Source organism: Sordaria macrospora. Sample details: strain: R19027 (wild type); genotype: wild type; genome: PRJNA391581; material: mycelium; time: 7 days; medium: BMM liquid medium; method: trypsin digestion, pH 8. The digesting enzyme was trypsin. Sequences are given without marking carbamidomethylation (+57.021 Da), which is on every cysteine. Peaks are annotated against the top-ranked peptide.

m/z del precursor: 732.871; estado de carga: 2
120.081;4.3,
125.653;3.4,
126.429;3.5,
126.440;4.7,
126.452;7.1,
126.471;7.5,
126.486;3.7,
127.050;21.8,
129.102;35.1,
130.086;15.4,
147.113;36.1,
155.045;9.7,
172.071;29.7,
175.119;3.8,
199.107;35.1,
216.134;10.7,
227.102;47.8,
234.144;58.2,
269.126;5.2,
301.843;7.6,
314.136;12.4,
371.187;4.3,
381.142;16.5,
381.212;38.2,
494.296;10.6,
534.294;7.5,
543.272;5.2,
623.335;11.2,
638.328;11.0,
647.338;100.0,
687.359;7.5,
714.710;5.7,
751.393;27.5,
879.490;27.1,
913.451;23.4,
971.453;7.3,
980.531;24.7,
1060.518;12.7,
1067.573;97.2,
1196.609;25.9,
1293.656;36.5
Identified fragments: imm. F (120.081), y1-H2O (129.102), y1-NH3 (130.086), y1 (147.113), b2-NH3 (155.045), b2 (172.071), internal-PE-CO (199.107), y2-H2O (216.134), internal-PE (227.102), y2 (234.144), b3 (269.126), internal-PES (314.136), b4-NH3 (381.142), y3 (381.212), y4 (494.296), y9 2+ (534.294), internal-PESTK (543.272), y5 (623.335), y11-H2O 2+ (638.328), y11 2+ (647.338), y6 (751.393), y7 (879.490), b9 (971.453), y8 (980.531), y9 (1067.573), y10 (1196.609), y11 (1293.656)
Possible identities:
* GNPESTKQELFSK (99%)
From protein: Uncharacterized protein (SMACR_08935, A0A8S8ZPW9); Location: 32-44; Organism: Sordaria macrospora; Specificity: one end was not made by the enzyme